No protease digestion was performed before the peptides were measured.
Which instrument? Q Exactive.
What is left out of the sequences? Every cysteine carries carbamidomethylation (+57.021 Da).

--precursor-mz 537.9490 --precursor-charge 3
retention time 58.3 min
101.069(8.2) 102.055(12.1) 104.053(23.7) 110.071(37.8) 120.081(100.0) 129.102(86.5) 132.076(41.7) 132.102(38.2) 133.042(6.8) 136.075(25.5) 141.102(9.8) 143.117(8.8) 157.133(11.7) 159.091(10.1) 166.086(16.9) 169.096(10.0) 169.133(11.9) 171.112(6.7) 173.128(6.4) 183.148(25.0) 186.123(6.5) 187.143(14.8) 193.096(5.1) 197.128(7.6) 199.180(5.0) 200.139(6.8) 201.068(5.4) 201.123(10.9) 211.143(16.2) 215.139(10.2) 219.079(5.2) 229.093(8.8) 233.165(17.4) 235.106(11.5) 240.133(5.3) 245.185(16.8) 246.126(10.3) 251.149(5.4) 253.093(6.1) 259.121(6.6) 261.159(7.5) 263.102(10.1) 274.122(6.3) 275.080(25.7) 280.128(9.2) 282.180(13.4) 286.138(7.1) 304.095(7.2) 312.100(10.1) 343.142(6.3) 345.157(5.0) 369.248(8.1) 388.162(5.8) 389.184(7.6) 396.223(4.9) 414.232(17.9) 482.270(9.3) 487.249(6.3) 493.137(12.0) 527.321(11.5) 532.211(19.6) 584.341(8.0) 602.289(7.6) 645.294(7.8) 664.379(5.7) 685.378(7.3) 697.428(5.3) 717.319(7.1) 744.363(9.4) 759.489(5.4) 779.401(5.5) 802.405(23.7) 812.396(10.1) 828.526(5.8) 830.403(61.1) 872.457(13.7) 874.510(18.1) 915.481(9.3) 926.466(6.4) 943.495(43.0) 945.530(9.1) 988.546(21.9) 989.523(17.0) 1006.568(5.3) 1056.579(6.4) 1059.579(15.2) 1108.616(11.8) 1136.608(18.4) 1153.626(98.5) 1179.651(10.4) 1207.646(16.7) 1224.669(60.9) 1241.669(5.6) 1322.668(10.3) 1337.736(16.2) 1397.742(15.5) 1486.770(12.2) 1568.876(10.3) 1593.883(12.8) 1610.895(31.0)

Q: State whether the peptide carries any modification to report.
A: Negative.

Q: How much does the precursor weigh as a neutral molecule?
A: 1610.825 Da, calculated as (m/z − 1.00728) × 3.

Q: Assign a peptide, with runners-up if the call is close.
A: NCLAPLAKVIHDNF
Posterior probability: 0.99

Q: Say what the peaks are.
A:
110.07	immonium H
120.08	immonium F
133.04	immonium C(cam)
166.09	y1
263.10	y2-NH3
275.08	b2
280.13	y2
282.18	LAP internal
345.16	CLA internal
388.16	b3
532.21	y4
645.29	y5
744.36	y6
872.46	y7
926.47	y8-NH3
943.50	y8
1056.58	y9
1136.61	y10-NH3
1153.63	y10
1207.65	y11-NH3
1224.67	y11
1337.74	y12

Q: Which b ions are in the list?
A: b2 and b3.